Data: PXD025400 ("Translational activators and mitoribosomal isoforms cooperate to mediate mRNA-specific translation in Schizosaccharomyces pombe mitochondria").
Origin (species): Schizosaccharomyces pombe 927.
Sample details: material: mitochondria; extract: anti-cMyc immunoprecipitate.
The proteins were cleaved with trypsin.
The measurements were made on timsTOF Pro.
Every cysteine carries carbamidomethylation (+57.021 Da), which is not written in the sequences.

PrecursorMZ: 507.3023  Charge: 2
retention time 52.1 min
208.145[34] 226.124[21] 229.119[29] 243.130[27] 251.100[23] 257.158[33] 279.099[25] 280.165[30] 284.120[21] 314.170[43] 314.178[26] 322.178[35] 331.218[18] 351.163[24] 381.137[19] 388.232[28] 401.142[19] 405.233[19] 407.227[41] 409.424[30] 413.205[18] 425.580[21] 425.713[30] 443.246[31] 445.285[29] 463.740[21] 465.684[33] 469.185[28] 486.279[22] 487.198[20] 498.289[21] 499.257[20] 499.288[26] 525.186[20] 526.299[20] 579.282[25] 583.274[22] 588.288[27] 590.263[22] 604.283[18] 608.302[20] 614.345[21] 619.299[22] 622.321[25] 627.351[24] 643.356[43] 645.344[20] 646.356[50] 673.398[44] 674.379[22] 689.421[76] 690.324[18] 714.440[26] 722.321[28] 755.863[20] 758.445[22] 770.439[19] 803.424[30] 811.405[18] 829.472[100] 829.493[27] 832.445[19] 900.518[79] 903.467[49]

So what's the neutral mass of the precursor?
The m/z less the proton mass (1.00728), all multiplied by 2, is 1012.590 Da.

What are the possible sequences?
LAAIEQLQK (confidence 99%)

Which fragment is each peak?
* 645.344 = y(5)
* 758.445 = y(6)
* 829.472 = y(7)
* 900.518 = y(8)
* 498.289 = b(5)
* 257.158 = y(2)-H2O
* 499.288 = y(4)-NH3
* 627.351 = y(5)-H2O
* 314.178 = y(5)-H2O^2